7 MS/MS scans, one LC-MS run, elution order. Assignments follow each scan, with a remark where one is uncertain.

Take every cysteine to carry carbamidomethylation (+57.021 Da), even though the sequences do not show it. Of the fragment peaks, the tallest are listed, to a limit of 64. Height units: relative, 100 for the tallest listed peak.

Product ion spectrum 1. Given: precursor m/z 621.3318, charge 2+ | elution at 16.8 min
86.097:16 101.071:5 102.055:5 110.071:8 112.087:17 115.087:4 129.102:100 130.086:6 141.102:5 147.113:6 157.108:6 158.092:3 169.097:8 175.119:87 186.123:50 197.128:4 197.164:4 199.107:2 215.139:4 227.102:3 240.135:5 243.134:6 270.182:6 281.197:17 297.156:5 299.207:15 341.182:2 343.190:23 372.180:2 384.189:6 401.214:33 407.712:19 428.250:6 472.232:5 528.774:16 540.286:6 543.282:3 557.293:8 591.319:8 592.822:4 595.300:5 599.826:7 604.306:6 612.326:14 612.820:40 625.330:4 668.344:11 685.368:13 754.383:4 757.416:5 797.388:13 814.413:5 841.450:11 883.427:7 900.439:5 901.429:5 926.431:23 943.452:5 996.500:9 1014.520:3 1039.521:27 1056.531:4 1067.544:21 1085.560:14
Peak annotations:
175.119	y1 +R
401.214	y3 +PE
685.368	y5 +QR
343.190	y5(2+)
814.413	y6 +E
407.712	y6(2+)
943.452	y7 +E
472.232	y7(2+)
1056.531	y8 +L
528.774	y8(2+)
592.822	y9(2+) +K
186.123	b2 +GK
299.207	b3 +L
428.250	b4 +E
557.293	b5 +E
841.450	b7 +QR
1067.544	b9 +PE
157.108	y1-H2O
158.092	y1-NH3
384.189	y3-NH3
540.286	y4-NH3
668.344	y5-NH3
797.388	y6-NH3
926.431	y7-NH3
1039.521	y8-NH3
169.097	b2-NH3
281.197	b3-H2O
612.326	parent-H2O(2+)
612.820	parent-NH3(2+)
199.107	int(PE-CO)
215.139	int(LE-CO)
227.102	int(PE)
243.134	int(LE)
86.097	Imm-L/I
101.071	Imm-Q
102.055	Imm-E
112.087	Imm-R-NH3
Top hit: GKLEEQRPER
Confidence in the match: 99%

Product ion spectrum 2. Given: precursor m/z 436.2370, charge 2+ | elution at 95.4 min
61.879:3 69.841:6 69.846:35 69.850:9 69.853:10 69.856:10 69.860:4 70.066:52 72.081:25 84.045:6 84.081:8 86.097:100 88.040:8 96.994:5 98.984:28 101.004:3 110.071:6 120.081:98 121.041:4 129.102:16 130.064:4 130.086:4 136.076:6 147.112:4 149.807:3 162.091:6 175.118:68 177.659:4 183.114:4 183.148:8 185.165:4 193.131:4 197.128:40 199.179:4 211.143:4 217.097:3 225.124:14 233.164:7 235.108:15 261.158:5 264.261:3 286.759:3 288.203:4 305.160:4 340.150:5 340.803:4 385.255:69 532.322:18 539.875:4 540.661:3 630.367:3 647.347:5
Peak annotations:
175.118	y1 +R
288.203	y2 +L
385.255	y3 +P
532.322	y4 +F
647.347	y5 +D
225.124	b2 +(pyro)-QI
340.150	b3 +D
84.045	a1
197.128	a2
183.148	int(PL-CO)
211.143	int(PL)
70.066	Imm-P
86.097	Imm-L/I
88.040	Imm-D
120.081	Imm-F
Top hit: (pyro)-QIDFPLR
Confidence in the match: 99%

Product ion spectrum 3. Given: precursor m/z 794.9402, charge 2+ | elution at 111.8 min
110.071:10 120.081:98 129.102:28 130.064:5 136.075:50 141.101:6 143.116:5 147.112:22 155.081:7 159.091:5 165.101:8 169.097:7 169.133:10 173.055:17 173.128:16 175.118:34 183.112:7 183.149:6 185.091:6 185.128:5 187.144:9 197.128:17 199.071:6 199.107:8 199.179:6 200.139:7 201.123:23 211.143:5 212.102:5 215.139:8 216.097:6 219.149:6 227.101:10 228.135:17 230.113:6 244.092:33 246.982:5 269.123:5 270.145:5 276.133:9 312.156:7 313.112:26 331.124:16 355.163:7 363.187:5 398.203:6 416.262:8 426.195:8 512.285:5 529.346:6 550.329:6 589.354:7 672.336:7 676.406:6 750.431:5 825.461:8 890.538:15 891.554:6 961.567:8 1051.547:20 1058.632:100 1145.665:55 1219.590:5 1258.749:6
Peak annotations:
175.118	y1 +R
416.262	y3 +QI
529.346	y4 +I
676.406	y5 +F
890.538	y7 +TL
1058.632	y9 +PA
1145.665	y10 +S
1258.749	y11 +L
173.055	b2 +DG
244.092	b3 +A
331.124	b4 +S
313.112	b4-H2O
426.195	b5-H2O
216.097	a3
141.101	int(PA-CO)
169.097	int(PA)
173.128	int(SL-CO)
183.112	int(SL-H2O)
185.091	int(SP)
187.144	int(TL-CO)
197.128	int(TL-H2O)
201.123	int(SL)
215.139	int(TL)
270.145	int(PAT)
120.081	Imm-F
Top hit: DGASLSPATLFIQIR
Confidence in the match: 99%

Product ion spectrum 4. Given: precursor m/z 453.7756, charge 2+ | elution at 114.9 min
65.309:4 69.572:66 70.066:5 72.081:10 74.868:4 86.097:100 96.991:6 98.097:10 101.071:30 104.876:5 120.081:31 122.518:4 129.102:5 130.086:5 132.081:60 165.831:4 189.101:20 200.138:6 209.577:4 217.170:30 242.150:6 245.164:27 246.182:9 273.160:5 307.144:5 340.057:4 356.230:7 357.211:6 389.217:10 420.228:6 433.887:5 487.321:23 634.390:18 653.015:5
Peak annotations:
487.321	y4
420.228	b3 +KYQ
129.102	y1-H2O
130.086	y1-NH3
356.230	y3-H2O
357.211	y3-NH3
86.097	Imm-L/I
101.071	Imm-Q
Top hit: KYQINLK
Confidence in the match: 60%

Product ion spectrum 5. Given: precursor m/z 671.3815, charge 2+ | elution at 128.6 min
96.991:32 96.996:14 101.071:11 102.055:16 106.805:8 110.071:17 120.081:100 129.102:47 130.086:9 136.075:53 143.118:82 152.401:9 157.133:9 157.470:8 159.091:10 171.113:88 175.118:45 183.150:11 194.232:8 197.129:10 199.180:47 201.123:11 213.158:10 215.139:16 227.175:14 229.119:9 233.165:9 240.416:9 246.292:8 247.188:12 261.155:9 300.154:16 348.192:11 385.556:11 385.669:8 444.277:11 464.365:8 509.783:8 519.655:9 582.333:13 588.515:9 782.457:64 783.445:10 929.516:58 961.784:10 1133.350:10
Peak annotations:
175.118	y1 +R
582.333	y4 +FLF
782.457	y6 +SL
929.516	y7 +F
171.113	b2 +GL
300.154	b3 +E
143.118	a2
201.123	int(SL)
348.192	int(LFS)
102.055	Imm-E
120.081	Imm-F
Top hit: GLELFSLFLFR
Confidence in the match: 99%

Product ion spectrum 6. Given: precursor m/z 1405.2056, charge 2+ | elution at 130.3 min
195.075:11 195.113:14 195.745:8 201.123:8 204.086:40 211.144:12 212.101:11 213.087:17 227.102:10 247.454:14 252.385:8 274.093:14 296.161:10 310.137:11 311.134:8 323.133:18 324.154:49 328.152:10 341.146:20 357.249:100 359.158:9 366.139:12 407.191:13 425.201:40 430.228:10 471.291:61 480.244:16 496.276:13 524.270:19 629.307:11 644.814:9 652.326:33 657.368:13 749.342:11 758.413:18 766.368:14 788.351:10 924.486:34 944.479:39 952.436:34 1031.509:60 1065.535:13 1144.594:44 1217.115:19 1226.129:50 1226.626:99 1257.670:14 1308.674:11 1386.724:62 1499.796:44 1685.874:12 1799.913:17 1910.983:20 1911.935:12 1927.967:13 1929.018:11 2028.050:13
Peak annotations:
357.249	y3 +PLK
471.291	y4 +N
657.368	y5 +W
758.413	y6 +T
944.479	y8 +GE
1031.509	y9 +S
1144.594	y10 +L
1257.670	y11 +L
1386.724	y12 +E
1499.796	y13 +I
1685.874	y14 +W
1799.913	y15 +N
1927.967	y16 +Q
1226.129	y21(2+)
359.158	b3 +ETQ
1910.983	y16-NH3
1217.115	y21-H2O(2+)
213.087	b2-H2O
341.146	b3-H2O
195.113	int(PP)
201.123	int(TV)
211.144	int(PL)
212.101	int(NP)
227.102	int(PE)
324.154	int(PPE)
425.201	int(PPET)
524.270	int(PPETV)
652.326	int(PPETVQ)
1226.626	y21(2+)+i
Top hit: ETQPPETVQNWIELLSGETWNPLK
Confidence in the match: 99%

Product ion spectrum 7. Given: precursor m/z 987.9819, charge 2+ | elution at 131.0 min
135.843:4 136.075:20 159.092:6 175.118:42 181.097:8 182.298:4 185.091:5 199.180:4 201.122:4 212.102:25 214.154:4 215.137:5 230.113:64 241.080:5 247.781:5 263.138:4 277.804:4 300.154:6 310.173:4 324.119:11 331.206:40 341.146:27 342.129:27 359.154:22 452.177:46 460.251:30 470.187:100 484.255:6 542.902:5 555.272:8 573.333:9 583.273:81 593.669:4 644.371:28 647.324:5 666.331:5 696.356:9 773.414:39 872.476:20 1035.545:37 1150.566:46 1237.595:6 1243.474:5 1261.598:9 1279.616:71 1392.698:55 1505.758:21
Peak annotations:
175.118	y1 +R
331.206	y3 +GV
460.251	y4 +E
573.333	y5 +I
644.371	y6 +A
773.414	y7 +E
872.476	y8 +V
1035.545	y9 +Y
1150.566	y10 +D
1279.616	y11 +E
1392.698	y12 +L
241.080	b2 +(pyro)-QE
342.129	b3 +T
470.187	b4 +Q
583.273	b5 +L
696.356	b6 +L
1261.598	y11-H2O
324.119	b3-H2O
452.177	b4-H2O
555.272	a5
212.102	int(TQ-H2O)
230.113	int(TQ)
263.138	int(YV)
300.154	int(VEA)
341.146	int(ETQ-H2O)
359.154	int(ETQ)
136.075	Imm-Y
Top hit: (pyro)-QETQLLEDYVEAIEGVR
Confidence in the match: 99%

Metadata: Sample: Homo sapiens. Experimental condition: strain: VM-CUB-1; material: cultured cells; genotype: empty vector control; health: urothelial carcinoma; medium: DMEM GlutaMAX with 10% fetal calf serum. Digestion: trypsin. Setup: Q Exactive, HCD.